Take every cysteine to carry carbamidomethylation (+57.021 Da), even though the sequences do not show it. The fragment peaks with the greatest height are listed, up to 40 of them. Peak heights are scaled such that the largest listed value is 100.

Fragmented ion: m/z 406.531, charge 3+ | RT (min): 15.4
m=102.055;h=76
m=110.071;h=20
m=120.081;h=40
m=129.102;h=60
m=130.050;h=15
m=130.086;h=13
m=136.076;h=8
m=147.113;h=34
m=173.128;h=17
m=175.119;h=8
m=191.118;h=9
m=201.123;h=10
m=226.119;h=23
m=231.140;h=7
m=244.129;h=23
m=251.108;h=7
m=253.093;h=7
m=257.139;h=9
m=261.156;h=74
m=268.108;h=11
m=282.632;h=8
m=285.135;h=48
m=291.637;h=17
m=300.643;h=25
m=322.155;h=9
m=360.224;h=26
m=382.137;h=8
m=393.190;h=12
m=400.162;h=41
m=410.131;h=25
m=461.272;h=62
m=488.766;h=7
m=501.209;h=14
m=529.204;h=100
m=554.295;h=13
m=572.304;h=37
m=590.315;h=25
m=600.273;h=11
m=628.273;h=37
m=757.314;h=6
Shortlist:
1. FHDEVETVNK	99%
PTMs: none
Molecular formula: C53H80N14O19
Calculated mass: 1216.5724 Da
Intensity explained: 79%
Bonds covered: 8 of 9
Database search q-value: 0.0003
Precursor neutral mass: 1216.571 Da
Stretches of unproven order: F1-H2
Assignments: y1 147.113; y2 261.156; y3 360.224; y4 461.272; y4(2+) 231.140; y5 590.315; b2 285.135; b3 400.162; b4 529.204; b5 628.273; b6 757.314; y1-H2O 129.102; y1-NH3 130.086; y2-NH3 244.129; y5-H2O 572.304; a2 257.139; a4 501.209; int(TV-CO) 173.128; int(TV) 201.123; int(HD) 253.093; int(HDE) 382.137; imm E 102.055; imm H 110.071; imm F 120.081

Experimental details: Peptides were generated by digestion with trypsin. Precursors were fragmented using HCD; instrument: Orbitrap Exploris 480.